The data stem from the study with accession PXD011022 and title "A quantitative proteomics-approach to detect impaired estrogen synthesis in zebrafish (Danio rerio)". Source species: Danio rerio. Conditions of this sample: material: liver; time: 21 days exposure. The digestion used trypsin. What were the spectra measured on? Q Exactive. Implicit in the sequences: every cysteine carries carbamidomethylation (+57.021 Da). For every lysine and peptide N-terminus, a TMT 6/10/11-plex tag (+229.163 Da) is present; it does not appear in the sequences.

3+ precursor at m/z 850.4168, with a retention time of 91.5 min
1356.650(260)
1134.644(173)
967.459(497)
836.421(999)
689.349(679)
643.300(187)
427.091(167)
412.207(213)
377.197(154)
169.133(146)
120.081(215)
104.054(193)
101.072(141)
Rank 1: AMQEFMILPVGAQNFHEAMR
Confidence: fairly high
Other possibilities: none found
Mods: only the fixed ones | Elemental formula: C110[13C]4H178N29[15N]O30S3 | Precursor error: -12.0 ppm | Bond coverage: 6 of 19 | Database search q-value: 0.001 | Residues whose order the peaks leave open: A1-E4, P9-F15, H16-E17, A18-R20
Peaks accounted for: 836.421 (b5), 689.349 (b4), 967.459 (b6), 1356.650 (y12), 120.081 (imm F), 104.054 (imm M), 643.300 (y5), 377.197 (y3), 101.072 (imm Q)